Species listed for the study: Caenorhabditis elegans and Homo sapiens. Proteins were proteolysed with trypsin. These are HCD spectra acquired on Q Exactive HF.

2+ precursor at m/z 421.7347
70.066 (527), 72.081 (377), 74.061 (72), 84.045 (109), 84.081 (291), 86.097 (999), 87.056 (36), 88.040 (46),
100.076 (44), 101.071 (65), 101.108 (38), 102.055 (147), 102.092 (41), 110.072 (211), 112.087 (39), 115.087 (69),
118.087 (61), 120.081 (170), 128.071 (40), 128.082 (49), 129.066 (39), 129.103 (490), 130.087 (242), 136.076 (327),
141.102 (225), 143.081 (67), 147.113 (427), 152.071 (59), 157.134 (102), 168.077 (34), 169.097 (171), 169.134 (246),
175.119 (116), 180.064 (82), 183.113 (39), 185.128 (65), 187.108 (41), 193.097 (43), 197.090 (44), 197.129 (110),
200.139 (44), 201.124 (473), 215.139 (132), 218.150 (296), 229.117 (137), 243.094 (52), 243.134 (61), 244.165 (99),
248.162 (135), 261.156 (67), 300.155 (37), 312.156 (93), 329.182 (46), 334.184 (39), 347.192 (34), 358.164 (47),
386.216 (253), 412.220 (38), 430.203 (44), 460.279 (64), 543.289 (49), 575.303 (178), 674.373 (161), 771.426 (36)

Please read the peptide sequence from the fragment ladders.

A precursor at m/z 421.7347 with charge 2+ means a neutral mass of 841.455 Da.

y ladder (C-terminus first), start = water + proton (19.018):
y1 147.113: +128.095 = K
y2 218.150: +71.037 = A
y3 347.192: +129.042 = E
y4 460.279: +113.087 = L/I
y5 575.303: +115.024 = D
y6 674.373: +99.070 = V
y7 771.426: +97.053 = P
Delta (MH+ - last y): 71.04 = A

Assigned peptide APVDLEAK, theoretical mass 841.455 Da. Note that the steps do not separate L from I.

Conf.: 0.99
Interpreted peaks: y1 (147.113), y2 (218.150), y3 (347.192), y4 (460.279), y5 (575.303), y6 (674.373), y7 (771.426), y7++ (386.216), b2 (169.097), y1-H2O (129.103), y1-NH3 (130.087), y2-H2O (200.139), y2-NH3 (201.124), y3-H2O (329.182), a2 (141.102), int. PV-CO (169.134), int. PV (197.129), int. LE-CO (215.139), int. DL (229.117), int. LE (243.134), int. PVD (312.156), int. DLE (358.164), immonium P (70.066), immonium V (72.081), immonium E-H2O (84.045), immonium K-NH3 (84.081), immonium L/I (86.097), immonium D (88.040), immonium K (101.108), immonium E (102.055)